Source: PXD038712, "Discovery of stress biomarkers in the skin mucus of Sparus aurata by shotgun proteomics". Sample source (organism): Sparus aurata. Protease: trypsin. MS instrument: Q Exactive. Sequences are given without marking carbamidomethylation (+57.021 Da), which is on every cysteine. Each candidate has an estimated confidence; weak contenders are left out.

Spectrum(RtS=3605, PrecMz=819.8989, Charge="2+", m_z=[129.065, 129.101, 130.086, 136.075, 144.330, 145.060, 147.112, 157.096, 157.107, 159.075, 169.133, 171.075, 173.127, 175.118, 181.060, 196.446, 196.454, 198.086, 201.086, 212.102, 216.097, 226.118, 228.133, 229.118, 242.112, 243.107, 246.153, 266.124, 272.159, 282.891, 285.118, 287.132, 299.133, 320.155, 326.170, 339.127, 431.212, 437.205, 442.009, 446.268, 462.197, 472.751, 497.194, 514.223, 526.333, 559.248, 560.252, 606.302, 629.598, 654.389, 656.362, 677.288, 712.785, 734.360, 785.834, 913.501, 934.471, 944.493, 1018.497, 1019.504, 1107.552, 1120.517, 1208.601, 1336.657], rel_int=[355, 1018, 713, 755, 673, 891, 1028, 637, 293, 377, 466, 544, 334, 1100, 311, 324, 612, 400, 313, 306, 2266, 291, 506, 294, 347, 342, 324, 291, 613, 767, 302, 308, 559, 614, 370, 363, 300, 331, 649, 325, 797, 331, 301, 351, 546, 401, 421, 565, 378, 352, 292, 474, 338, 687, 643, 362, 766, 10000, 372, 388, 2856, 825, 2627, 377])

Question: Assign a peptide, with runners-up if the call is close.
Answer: SGASQTYPIQCSALR (near certain, 99%)

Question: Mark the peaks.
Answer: 944.49 y8, 1107.55 y9, 1208.60 y10, 216.10 b3, 175.12 y1, 145.06 b2, 136.08 Y immonium, 734.36 y6, 272.16 int. SAL, 606.30 y5, 677.29 b7-H2O, 198.09 b3-H2O, 159.08 int. AS, 1336.66 y11, 129.07 int. GA, 514.22 b6-H2O, 472.75 y8²⁺, 446.27 y4, 287.13 int. ASQ, 285.12 b4-H2O, 157.11 y1-H2O